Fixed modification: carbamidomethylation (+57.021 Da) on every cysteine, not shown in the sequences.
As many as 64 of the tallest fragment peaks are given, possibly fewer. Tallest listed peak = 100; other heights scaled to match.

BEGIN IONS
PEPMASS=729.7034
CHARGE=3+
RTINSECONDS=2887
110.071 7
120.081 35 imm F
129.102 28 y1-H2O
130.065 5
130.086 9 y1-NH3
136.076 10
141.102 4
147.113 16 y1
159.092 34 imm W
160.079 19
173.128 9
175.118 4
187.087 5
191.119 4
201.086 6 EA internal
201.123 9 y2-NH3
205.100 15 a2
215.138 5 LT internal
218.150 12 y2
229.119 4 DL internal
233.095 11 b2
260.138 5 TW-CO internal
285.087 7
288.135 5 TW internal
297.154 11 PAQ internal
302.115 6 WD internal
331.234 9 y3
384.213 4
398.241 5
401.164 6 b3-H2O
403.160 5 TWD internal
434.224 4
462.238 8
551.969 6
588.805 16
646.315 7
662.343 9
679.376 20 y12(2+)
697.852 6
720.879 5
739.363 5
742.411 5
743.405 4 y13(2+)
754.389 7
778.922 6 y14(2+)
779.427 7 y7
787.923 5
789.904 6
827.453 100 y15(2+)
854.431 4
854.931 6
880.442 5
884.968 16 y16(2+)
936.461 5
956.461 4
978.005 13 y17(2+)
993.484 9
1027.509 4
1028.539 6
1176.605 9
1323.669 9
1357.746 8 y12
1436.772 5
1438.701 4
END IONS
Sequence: MTWDPAQPPRDLTEAFLAK
Assignment confidence: 99%
Modified residues: none
Calculated monoisotopic mass: 2186.0830 Da
Error: +2.4 ppm
Explained intensity: 63%
Backbone bonds with an ion: 10 of 18
Order not shown by the fragments: M1-T2, P8-L12, T13-F16

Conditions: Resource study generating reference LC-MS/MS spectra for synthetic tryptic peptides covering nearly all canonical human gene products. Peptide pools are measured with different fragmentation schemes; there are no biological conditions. Sample conditions: run type: standard. The data were collected using HCD fragmentation. Sample: chemically synthesised peptides.